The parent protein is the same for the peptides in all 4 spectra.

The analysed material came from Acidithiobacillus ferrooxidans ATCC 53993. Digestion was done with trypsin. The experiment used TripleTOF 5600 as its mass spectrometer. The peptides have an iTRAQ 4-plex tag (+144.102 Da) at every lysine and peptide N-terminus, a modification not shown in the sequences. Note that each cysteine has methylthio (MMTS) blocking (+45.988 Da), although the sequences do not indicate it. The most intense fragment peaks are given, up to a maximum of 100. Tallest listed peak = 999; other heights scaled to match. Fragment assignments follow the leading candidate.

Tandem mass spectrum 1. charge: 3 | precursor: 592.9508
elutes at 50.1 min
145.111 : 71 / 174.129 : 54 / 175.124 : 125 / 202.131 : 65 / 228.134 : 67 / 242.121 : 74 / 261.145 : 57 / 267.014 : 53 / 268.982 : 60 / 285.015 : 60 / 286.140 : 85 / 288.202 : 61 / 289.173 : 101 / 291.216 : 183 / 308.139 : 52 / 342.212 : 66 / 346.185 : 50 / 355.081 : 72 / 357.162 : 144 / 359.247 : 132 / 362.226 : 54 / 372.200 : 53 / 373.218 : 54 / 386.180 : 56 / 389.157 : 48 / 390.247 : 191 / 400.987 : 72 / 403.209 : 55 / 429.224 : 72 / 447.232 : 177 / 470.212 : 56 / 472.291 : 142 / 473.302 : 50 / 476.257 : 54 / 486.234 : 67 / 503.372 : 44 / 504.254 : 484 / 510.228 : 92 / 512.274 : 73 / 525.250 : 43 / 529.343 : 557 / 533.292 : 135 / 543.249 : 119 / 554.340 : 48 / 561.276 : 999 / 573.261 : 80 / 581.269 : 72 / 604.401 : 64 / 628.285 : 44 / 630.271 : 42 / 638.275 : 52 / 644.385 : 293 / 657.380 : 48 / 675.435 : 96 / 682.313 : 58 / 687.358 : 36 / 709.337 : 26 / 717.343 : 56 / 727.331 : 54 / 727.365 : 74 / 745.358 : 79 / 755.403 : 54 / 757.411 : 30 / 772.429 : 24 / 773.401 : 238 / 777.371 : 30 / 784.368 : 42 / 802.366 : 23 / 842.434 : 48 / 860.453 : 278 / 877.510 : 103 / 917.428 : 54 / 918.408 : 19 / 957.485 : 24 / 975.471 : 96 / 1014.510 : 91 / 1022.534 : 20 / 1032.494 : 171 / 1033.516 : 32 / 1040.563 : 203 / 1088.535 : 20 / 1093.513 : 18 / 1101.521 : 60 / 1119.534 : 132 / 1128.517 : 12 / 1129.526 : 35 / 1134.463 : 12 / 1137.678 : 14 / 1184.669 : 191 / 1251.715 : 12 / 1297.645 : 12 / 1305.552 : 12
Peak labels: y(2) +IR 288.202 | y(3) +A 359.247 | y(5) +GL 529.343 | y(6) +D 644.385 | y(7) +E 773.401 | y(8) +S 860.453 | y(9) +D 975.471 | y(10) +G 1032.494 | y(11) +S 1119.534 | b(1) +G 202.131 | b(4) +STG 447.232 | b(5) +G 504.254 | b(6) +G 561.276 | b(8) +PS 745.358 | b(9) +G 802.366 | b(14) 1305.552 | y(3)-NH3 342.212 | y(7)-H2O 755.403 | y(8)-H2O 842.434 | y(11)-H2O 1101.521 | b(3)-H2O 372.200 | b(4)-H2O 429.224 | b(5)-H2O 486.234 | b(9)-H2O 784.368 | a(5) 476.257 | int DGL 286.140 | intact tag 145.111
Peptide: GSTGGGPSGDSEDGLAIR
Assignment confidence: confident

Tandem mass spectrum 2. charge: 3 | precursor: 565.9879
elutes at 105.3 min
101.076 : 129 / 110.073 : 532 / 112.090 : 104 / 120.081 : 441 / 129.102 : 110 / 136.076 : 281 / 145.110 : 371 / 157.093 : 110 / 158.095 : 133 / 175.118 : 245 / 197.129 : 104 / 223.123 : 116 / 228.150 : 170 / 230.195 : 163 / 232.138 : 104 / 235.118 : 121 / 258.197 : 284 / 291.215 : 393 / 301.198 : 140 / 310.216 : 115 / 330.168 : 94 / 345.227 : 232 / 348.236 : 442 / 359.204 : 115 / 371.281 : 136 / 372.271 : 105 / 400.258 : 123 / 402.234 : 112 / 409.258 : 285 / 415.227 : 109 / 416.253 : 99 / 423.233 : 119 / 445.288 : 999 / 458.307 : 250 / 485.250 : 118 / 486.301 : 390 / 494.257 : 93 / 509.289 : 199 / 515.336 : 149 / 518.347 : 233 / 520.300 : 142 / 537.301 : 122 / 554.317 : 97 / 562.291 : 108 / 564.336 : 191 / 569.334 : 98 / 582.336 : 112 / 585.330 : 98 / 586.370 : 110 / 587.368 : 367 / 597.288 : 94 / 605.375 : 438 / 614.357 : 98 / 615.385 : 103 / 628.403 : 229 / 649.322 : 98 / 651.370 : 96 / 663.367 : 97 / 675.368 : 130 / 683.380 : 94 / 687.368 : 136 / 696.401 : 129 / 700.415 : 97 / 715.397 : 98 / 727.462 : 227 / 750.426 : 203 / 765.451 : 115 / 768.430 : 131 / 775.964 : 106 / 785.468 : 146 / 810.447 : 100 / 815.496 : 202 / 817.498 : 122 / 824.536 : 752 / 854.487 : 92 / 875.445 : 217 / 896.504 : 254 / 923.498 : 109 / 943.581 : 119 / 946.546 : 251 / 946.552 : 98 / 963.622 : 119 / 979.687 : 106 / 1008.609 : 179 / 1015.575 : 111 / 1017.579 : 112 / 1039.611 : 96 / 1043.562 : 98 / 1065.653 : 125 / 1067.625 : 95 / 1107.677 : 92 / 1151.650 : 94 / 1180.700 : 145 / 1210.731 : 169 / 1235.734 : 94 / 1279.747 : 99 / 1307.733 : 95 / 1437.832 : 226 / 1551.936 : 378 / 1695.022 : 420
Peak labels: y(1) +K 291.215 | y(2) +G 348.236 | y(3) +P 445.288 | y(4) +H 582.336 | b(1) +L 258.197 | b(2) +L 371.281 | b(3) +F 518.347 | b(4) +S 605.375 | b(5) +Y 768.430 | b(6) +Q 896.504 | b(7) +F 1043.562 | y(4)-H2O 564.336 | b(4)-H2O 587.368 | b(5)-H2O 750.426 | a(1) 230.195 | a(7) 1015.575 | imm. H 110.073 | imm. F 120.081 | imm. Y 136.076 | intact tag 145.110
Peptide: LLFSYQFAHPGK
Assignment confidence: confident

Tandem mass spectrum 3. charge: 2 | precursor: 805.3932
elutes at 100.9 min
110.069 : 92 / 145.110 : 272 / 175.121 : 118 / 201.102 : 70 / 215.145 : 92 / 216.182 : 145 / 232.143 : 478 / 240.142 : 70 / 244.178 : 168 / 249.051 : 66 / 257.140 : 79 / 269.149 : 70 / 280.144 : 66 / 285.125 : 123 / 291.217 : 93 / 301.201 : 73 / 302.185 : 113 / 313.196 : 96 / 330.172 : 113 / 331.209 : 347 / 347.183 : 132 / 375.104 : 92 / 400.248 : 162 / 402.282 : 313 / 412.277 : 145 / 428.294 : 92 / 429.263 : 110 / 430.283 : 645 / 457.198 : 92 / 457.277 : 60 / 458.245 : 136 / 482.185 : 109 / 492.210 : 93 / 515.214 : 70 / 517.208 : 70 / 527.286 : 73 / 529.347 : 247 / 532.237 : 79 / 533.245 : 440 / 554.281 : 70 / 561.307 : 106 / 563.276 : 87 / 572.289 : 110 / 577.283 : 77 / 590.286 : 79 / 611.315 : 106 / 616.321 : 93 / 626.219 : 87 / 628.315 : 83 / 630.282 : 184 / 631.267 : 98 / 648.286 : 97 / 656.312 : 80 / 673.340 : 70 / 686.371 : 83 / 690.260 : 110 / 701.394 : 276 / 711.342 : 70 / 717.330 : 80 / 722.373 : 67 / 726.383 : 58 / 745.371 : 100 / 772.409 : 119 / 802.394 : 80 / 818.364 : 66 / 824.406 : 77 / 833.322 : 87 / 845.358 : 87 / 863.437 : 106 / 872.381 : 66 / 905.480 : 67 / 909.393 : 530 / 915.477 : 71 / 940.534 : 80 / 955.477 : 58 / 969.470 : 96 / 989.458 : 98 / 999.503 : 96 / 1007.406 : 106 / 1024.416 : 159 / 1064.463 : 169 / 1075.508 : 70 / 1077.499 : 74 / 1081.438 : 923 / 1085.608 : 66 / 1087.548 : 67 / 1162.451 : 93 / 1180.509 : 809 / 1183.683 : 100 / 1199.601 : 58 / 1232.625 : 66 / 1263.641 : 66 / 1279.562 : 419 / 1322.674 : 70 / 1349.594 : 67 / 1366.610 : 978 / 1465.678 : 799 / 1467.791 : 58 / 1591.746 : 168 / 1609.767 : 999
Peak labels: y(1) +R 175.121 | y(2) +G 232.143 | y(4) +WD 533.245 | y(5) +D 648.286 | y(7) +FN 909.393 | y(8) +D 1024.416 | y(9) +G 1081.438 | y(10) +V 1180.509 | y(11) +V 1279.562 | y(12) +S 1366.610 | b(1) +V 244.178 | b(2) +S 331.209 | b(3) +V 430.283 | b(4) +V 529.347 | b(6) +GD 701.394 | y(12)-NH3 1349.594 | b(2)-H2O 313.196 | a(1) 216.182 | a(3) 402.282 | intact tag 145.110
Peptide: VSVVGDFNDWDGR
Assignment confidence: confident

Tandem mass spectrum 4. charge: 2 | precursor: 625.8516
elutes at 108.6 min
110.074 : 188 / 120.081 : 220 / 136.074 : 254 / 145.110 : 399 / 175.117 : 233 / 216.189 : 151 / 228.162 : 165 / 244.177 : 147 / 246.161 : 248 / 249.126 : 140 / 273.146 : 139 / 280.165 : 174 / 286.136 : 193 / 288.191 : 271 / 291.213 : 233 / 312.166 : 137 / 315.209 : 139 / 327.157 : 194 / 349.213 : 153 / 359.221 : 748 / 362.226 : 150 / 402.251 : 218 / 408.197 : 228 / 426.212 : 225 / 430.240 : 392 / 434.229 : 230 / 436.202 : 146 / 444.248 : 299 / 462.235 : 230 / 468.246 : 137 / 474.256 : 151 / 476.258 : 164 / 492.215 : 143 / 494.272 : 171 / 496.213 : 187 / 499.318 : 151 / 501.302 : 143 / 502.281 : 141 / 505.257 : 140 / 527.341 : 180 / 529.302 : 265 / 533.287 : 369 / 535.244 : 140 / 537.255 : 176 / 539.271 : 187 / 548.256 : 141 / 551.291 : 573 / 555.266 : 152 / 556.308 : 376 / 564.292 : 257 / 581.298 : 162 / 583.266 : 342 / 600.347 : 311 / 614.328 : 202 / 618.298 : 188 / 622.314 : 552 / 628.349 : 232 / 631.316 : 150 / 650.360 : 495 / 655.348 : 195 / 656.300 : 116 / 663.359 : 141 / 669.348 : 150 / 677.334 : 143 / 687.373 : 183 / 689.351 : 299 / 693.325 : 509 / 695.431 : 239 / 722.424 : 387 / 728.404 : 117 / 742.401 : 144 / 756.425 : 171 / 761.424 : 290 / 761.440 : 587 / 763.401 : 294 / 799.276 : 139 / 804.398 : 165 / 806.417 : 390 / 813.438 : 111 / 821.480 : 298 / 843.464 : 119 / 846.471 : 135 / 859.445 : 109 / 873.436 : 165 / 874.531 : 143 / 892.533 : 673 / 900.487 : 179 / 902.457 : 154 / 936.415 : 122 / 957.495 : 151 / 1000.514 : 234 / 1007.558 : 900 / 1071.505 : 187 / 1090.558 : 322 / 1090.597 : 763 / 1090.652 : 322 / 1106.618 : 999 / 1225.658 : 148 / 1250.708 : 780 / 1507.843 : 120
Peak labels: y(1) +R 175.117 | y(6) 722.424 | y(7) +V 821.480 | y(8) +A 892.533 | y(9) +D 1007.558 | b(1) +V 244.177 | b(3) +DA 430.240 | b(4) +V 529.302 | b(5) +A 600.347 | b(6) +S 687.373 | y(8)-H2O 874.531 | a(3) 402.251 | imm. Y 136.074 | intact tag 145.110
Peptide: VDAVASLLYR
Assignment confidence: confident

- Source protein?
  1,4-alpha-glucan branching enzyme GlgB (glgB, A0A2W1KER2).

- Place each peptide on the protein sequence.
  GSTGGGPSGDSEDGLAIR (5-22), VSVVGDFNDWDGR (153-165), VDAVASLLYR (410-419), LLFSYQFAHPGK (558-569).

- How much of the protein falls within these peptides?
  Of 732 residues, they cover 53 (7%).